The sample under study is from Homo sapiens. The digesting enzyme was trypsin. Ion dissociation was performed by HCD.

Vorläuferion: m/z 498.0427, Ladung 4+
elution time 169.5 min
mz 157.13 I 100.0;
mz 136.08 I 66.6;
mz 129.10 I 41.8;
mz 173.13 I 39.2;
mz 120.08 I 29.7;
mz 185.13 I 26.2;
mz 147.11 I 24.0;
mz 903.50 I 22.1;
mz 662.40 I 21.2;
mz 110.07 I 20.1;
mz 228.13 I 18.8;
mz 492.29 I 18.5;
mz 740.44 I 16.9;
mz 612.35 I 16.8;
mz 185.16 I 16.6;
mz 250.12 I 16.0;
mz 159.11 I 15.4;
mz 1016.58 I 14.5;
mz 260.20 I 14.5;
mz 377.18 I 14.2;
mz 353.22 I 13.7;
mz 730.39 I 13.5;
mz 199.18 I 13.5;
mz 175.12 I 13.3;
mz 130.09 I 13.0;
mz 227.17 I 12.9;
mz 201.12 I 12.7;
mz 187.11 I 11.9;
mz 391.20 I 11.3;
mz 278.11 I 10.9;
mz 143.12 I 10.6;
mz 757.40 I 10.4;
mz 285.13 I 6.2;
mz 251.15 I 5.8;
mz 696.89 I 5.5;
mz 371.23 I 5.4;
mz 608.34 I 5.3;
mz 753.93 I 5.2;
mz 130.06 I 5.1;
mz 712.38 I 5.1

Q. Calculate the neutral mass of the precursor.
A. Mass (neutral) 1988.142 Da, computed as (m/z − 1.00728) × 4.

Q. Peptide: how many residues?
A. 17 amino acid residues.

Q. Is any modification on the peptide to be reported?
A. No.

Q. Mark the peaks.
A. 147.11 y1 +K; 260.20 y2 +I; 612.35 y5 +NTH; 740.44 y6 +K; 903.50 y7 +Y; 1016.58 y8 +I; 696.89 y11++ +NYV; 185.13 b2 +AI; 371.23 b4 +VS; 129.10 y1-H2O; 130.09 y1-NH3; 353.22 b4-H2O; 157.13 a2; 159.11 internal-VS-CO; 173.13 internal-SI-CO; 187.11 internal-VS; 199.18 internal-IL-CO; 201.12 internal-SI; 227.17 internal-IL; 228.13 internal-LN; 250.12 internal-NY-CO; 251.15 internal-HI; 278.11 internal-NY; 377.18 internal-NYV; 391.20 internal-LNY; 110.07 imm H; 136.08 imm Y

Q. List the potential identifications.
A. AIVSILNYVIYKNTHIK, 0.99

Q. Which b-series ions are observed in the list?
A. b2 and b4.